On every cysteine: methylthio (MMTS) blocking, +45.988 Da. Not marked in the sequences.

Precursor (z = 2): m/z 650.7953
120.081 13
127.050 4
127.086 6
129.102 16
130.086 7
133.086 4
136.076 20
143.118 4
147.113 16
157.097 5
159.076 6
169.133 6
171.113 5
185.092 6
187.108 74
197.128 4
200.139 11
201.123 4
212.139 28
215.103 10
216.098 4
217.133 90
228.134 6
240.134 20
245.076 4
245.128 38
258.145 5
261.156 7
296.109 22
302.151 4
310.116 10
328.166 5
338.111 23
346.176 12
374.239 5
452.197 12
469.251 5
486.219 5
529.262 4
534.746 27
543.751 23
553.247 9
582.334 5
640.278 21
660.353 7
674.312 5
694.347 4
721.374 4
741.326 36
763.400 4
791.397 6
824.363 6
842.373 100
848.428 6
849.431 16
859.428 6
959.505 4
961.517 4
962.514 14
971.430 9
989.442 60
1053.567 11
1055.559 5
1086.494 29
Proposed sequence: DVPFTTSTGVCK
Confidence in the match: 99%
Modified residues: only the fixed ones | Share of listed intensity explained: 72%
Labelled peaks:
* 120.081 = Imm-F
* 129.102 = y1-18
* 130.086 = y1-17
* 147.113 = y1
* 157.097 = int GV
* 159.076 = int TG
* 169.133 = int VP-28
* 187.108 = a2
* 197.128 = int VP
* 215.103 = b2
* 217.133 = int PF-28
* 240.134 = int TGV-18
* 245.128 = int PF
* 258.145 = int TGV
* 296.109 = y2
* 328.166 = int PFT-18
* 346.176 = int PFT
* 452.197 = y4
* 486.219 = y9-18^2
* 534.746 = y10-18^2
* 543.751 = y10^2
* 553.247 = y5
* 640.278 = y6
* 741.326 = y7
* 824.363 = y8-18
* 842.373 = y8
* 971.430 = y9-18
* 989.442 = y9
* 1086.494 = y10

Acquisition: Species sampled: Marchantia polymorpha. Protein cleavage by trypsin. Spectra were acquired by HCD fragmentation; the instrument was Orbitrap Exploris 480.